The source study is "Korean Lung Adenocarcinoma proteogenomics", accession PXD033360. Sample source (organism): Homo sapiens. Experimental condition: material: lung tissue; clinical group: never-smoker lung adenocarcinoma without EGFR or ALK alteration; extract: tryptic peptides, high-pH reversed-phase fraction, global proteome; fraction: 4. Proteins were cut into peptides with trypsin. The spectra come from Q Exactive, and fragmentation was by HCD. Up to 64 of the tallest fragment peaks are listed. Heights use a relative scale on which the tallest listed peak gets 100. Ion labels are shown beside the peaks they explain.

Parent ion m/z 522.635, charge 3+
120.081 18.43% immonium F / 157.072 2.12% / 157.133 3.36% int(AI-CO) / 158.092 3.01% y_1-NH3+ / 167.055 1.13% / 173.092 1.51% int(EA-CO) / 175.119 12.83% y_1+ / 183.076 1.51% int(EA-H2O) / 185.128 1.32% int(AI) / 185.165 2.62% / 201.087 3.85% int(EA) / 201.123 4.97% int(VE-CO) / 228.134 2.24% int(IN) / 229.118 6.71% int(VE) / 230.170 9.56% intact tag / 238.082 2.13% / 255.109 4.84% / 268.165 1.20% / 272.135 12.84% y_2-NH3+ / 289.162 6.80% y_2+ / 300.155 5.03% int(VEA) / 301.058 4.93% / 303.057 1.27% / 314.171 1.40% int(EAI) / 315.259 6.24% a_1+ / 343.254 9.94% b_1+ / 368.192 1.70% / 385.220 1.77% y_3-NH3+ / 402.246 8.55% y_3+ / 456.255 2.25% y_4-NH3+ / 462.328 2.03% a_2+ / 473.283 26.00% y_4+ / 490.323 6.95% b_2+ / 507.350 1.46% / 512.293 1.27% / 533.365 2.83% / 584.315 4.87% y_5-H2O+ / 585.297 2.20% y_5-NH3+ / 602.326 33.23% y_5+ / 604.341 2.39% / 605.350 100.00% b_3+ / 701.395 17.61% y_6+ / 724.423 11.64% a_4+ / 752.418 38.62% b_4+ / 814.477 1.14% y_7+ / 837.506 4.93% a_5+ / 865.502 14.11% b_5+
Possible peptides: {"(+229.16)-LFDFLVEAINR": "almost certain"}
Modified residues: a TMT 6/10/11-plex tag on the N-terminus; Molecular formula: C71[13C]4H117N16[15N]O19; Calculated mass: 1564.8816 Da; Explained intensity: 93%; Cleavages seen: 10 of 10; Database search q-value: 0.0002; Species: Homo sapiens; Residues whose order the peaks leave open: none